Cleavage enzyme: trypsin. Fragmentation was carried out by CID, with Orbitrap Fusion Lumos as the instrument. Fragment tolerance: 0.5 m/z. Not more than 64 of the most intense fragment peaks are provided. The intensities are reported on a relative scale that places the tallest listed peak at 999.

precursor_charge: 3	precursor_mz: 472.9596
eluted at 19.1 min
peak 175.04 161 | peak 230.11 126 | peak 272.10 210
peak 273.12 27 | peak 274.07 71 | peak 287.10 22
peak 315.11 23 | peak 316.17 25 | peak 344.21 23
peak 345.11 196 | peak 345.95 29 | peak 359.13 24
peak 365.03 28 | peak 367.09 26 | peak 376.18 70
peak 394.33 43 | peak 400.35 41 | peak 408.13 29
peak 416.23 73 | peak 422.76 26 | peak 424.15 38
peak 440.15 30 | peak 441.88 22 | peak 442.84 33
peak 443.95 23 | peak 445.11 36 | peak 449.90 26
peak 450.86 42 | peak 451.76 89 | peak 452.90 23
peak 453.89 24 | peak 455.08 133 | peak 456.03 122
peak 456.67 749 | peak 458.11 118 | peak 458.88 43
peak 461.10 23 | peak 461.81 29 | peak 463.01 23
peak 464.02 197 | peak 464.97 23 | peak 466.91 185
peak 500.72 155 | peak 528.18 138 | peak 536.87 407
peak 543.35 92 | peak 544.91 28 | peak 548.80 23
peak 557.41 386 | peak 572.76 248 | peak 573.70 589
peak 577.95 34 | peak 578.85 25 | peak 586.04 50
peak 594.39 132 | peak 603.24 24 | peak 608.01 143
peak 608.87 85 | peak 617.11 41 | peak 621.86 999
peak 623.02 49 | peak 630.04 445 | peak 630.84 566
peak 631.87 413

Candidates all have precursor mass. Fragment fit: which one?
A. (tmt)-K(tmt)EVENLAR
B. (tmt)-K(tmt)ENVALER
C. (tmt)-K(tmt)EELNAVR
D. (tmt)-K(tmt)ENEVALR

Option C. Count of matched b and y ions: 5 for A, 7 for B, 10 for C and 6 for D.

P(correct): 90%
Labelled peaks: {"621.86": "b7++", "536.87": "b5++", "572.76": "b6++", "345.11": "y3", "466.91": "p-H2O+++", "175.04": "y1", "230.11": "y4++", "274.07": "y2"}